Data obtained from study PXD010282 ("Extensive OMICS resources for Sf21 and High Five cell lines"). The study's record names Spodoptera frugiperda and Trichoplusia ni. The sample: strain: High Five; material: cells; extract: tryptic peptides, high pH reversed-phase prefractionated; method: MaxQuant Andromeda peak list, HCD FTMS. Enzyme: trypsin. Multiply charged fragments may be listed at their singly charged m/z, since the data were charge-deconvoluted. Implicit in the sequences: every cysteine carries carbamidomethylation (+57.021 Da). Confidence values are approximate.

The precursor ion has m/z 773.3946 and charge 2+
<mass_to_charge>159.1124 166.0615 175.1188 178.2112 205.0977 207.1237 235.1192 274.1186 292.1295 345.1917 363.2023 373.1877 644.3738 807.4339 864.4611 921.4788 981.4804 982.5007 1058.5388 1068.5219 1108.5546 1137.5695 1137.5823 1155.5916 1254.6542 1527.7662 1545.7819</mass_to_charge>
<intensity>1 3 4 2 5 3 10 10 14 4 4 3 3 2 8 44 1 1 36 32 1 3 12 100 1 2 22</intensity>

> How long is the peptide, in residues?
Its length is 15 residues.

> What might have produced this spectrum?
FGSVPHGGYGLGLER 0.99

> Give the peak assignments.
175.1188 = y1 | 644.3738 = y6 | 807.4339 = y7 | 864.4611 = y8 | 921.4788 = y9 | 1058.5388 = y10 | 1155.5916 = y11 | 1254.6542 = y12 | 205.0977 = b2 | 292.1295 = b3 | 1137.5823 = y11-H2O | 274.1186 = b3-H2O | 373.1877 = b4-H2O | 1545.7819 = p | 207.1237 = int. PH-CO | 235.1192 = int. PH

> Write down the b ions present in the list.
b2 and b3.

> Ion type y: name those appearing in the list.
y1, y6, y7, y8, y9, y10, y11 and y12.

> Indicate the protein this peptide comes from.
Asparagine--tRNA ligase, cytoplasmic (LOC118274672, A0A2H1VNU9, Spodoptera frugiperda), residues 511 to 525 (shared; other genes: 1).